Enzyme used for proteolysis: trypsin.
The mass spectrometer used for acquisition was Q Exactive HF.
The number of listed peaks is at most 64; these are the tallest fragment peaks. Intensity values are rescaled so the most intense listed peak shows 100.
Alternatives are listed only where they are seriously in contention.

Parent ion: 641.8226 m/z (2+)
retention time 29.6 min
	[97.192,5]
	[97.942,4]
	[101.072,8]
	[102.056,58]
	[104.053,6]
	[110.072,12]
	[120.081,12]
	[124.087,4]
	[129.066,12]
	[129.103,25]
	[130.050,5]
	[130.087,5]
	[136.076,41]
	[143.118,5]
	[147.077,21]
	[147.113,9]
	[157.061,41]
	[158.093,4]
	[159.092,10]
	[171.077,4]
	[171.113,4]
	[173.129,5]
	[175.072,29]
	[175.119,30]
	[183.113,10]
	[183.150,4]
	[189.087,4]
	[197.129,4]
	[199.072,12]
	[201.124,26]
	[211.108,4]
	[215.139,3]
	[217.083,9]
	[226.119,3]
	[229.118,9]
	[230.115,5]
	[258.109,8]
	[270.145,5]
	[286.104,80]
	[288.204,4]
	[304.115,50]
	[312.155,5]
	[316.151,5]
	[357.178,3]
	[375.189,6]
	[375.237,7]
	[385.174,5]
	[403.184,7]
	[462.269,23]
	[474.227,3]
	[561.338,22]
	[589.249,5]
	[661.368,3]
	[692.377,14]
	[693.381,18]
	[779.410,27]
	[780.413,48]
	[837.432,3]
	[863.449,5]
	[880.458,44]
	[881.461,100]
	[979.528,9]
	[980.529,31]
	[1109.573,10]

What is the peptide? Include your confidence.
#1 SSEVTSMVSSIR (confidence 0.99)

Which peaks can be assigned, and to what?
{"Imm-E": 102.056, "Imm-M": 104.053, "a2": 147.077, "b2-18": 157.061, "y1-17": 158.093, "int TS-18": 171.077, "int VT-28": 173.129, "b2": 175.072, "y1": 175.119, "int VT-18": 183.113, "int TS": 189.087, "int SE-18": 199.072, "int VT": 201.124, "int EV-18": 211.108, "int SE": 217.083, "int EV": 229.118, "b3-18": 286.104, "y2": 288.204, "b3": 304.115, "int SEV": 316.151, "a4": 375.189, "y3": 375.237, "b4-18": 385.174, "b4": 403.184, "y4": 462.269, "y5": 561.338, "y6": 692.377, "y7": 779.410, "y8": 880.458, "y9": 979.528}

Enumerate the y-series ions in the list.
y1, y2, y3, y4, y5, y6, y7, y8 and y9.

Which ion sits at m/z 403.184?
Peak at m/z 403.184, assigned b4: the first 4 residues (SSEV), charge 1+.

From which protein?
Vitellogenin A (VgA, A0A1L5LBJ0, Locusta migratoria), residues 320 to 331.